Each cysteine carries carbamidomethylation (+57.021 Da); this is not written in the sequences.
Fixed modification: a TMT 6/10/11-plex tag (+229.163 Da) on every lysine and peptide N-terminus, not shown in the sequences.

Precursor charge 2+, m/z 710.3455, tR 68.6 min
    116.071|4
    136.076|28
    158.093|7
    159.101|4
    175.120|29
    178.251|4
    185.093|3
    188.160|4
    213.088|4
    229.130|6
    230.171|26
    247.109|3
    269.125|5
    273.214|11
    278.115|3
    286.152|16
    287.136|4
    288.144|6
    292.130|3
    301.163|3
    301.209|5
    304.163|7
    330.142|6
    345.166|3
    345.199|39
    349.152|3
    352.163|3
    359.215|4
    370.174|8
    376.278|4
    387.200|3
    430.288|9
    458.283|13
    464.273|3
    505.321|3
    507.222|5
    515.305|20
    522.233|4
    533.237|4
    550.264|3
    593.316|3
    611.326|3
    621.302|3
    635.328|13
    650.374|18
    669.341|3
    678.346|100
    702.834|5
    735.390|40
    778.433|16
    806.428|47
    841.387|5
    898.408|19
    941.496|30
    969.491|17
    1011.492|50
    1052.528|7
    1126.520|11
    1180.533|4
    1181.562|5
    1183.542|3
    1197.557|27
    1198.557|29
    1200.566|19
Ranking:
  DLGYGAYM(+15.99)ER (prob. 0.99)
Precursor error: +4.3 ppm
Bond coverage: 8 of 9
Protein's organism: Desulfitobacterium hafniense
Neutral mass: 1418.676 Da
Stretches of unproven order: Y4-G5
Fragment annotation: 136.076 [Y immonium]; 158.093 [y1-17]; 175.120 [y1]; 230.171 [cleaved tag]; 278.115 [internal GYG]; 286.152 [y2-18]; 287.136 [y2-17]; 292.130 [internal YGA]; 304.163 [y2]; 345.199 [b1]; 349.152 [internal GYGA]; 387.200 [y3-64]; 430.288 [a2]; 458.283 [b2]; 515.305 [b3]; 550.264 [y4-64]; 621.302 [y5-64]; 678.346 [p-64(2+)]; 735.390 [b5]; 778.433 [a6]; 806.428 [b6]; 841.387 [y7-64]; 898.408 [y8-64]; 941.496 [a7]; 969.491 [b7]; 1011.492 [y9-64]; 1052.528 [b8-64]

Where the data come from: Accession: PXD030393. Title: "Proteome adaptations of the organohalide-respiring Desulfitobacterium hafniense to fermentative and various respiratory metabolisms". In terms of species, the sample is from Desulfitobacterium hafniense DCB-2. Sample conditions: strain: DCB-2; material: cells; extract: OFF-Gel peptide fraction; fraction: 01. Peptides were produced with trypsin as the protease. Fragmentation was carried out by HCD, with Orbitrap Fusion Lumos as the instrument.